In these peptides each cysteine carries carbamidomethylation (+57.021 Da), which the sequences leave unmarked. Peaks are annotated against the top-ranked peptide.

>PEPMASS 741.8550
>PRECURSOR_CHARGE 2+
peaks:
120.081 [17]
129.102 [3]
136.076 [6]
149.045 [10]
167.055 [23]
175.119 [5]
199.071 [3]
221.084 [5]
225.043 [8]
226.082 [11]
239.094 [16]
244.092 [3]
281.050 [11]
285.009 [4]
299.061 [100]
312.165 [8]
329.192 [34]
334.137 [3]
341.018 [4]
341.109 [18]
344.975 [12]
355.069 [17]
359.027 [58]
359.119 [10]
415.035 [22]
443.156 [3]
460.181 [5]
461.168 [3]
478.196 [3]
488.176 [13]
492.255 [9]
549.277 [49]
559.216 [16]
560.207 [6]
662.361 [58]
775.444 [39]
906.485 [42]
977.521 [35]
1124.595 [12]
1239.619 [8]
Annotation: 175.119 [y1 +R], 329.192 [y3 +PG], 492.255 [y4 +Y], 549.277 [y5 +G], 662.361 [y6 +L], 775.444 [y7 +I], 906.485 [y8 +M], 977.521 [y9 +A], 1124.595 [y10 +F], 1239.619 [y11 +D], 244.092 [b2 +EN], 359.119 [b3 +D], 312.165 [y3-17], 226.082 [b2-18], 341.109 [b3-18], 488.176 [b4-18], 559.216 [b5-18], 334.137 [internal-DFA], 120.081 [imm(F)], 136.076 [imm(Y)]
Proposed sequence: ENDFAMILGYPGR
Match confidence: confident
Monoisotopic mass: 1481.6973 Da
Precursor error: -1.2 ppm
Matched intensity: 56%
Backbone bonds with an ion: 10 of 12
Measured neutral mass: 1481.695 Da
Order not shown by the fragments: E1-N2, P11-G12

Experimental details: The sample analysed here came from Flavobacterium johnsoniae. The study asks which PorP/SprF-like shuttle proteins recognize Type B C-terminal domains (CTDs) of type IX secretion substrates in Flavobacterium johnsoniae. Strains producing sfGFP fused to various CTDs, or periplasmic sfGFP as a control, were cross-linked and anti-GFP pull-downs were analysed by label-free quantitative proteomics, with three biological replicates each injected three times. Recorded for this sample: strain: CJ1827 (streptomycin-resistant derivative of ATCC 17061); material: cell lysate; medium: Casitone Yeast Extract (CYE); extract: anti-GFP co-immunoprecipitation after DSSO cross-linking. enzyme=trypsin. MS/MS acquired on Q Exactive Plus. The software merged each recognised isotope cluster into one peak at charge 1.